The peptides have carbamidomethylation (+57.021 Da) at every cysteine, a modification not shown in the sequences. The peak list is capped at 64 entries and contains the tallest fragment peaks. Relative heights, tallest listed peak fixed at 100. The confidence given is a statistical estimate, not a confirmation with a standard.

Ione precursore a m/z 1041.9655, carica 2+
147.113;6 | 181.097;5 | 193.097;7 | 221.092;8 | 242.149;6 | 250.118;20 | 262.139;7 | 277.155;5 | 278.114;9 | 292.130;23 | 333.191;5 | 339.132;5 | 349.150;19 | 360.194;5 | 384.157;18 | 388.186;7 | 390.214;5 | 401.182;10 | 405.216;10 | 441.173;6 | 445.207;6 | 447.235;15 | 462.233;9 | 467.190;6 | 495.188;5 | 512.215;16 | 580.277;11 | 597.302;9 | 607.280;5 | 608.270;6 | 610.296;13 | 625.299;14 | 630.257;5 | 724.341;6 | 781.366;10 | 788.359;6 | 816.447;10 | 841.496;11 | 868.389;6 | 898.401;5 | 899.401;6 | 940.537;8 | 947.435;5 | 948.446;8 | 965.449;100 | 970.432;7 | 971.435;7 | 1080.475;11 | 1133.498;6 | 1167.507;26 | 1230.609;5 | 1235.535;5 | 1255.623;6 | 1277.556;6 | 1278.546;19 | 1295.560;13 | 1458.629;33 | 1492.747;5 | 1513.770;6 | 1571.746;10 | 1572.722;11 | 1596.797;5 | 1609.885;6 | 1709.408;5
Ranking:
1. YGYQLYQSDPSGNYGGWK, confident, 99%
Mods: none | Calculated mass: 2081.9119 Da | Cleavages seen: 16 of 17 | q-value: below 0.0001 | Source protein: Proteasome subunit alpha type-4 (Prosalpha3, P18053) | Observed mass: 2081.916 Da | Residues the ladder does not order: Y1-G2
Peak assignments:
147.113;6 [y1] | 181.097;5 [?] | 193.097;7 [a2] | 221.092;8 [b2] | 242.149;6 [QL internal] | 250.118;20 [NY-CO internal] | 262.139;7 [?] | 277.155;5 [LY internal] | 278.114;9 [NY internal] | 292.130;23 [YQ internal] | 333.191;5 [y2] | 339.132;5 [?] | 349.150;19 [GYQ internal] | 360.194;5 [?] | 384.157;18 [b3] | 388.186;7 [?] | 390.214;5 [y3] | 401.182;10 [?] | 405.216;10 [YQL internal] | 441.173;6 [?] | 445.207;6 [?] | 447.235;15 [y4] | 462.233;9 [GYQL internal] | 467.190;6 [?] | 495.188;5 [b4-NH3] | 512.215;16 [b4] | 580.277;11 [?] | 597.302;9 [a5] | 607.280;5 [?] | 608.270;6 [b5-NH3] | 610.296;13 [y5] | 625.299;14 [b5] | 630.257;5 [?] | 724.341;6 [y6] | 781.366;10 [y7] | 788.359;6 [b6] | 816.447;10 [?] | 841.496;11 [?] | 868.389;6 [y8] | 898.401;5 [b7-H2O] | 899.401;6 [b7-NH3] | 940.537;8 [?] | 947.435;5 [y9-H2O] | 948.446;8 [?] | 965.449;100 [y9] | 970.432;7 [?] | 971.435;7 [?] | 1080.475;11 [y10] | 1133.498;6 [?] | 1167.507;26 [y11] | 1230.609;5 [?] | 1235.535;5 [?] | 1255.623;6 [?] | 1277.556;6 [y12-H2O] | 1278.546;19 [y12-NH3] | 1295.560;13 [y12] | 1458.629;33 [y13] | 1492.747;5 [?] | 1513.770;6 [?] | 1571.746;10 [?] | 1572.722;11 [?] | 1596.797;5 [?] | 1609.885;6 [?] | 1709.408;5 [?]

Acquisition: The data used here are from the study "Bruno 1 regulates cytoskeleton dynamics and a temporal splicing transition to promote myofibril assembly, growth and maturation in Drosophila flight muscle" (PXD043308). Source organism: Drosophila melanogaster. Experimental condition: material: flight muscle. Digestion enzyme: trypsin. Peptides were fragmented with HCD and the spectra were recorded on Q Exactive HF.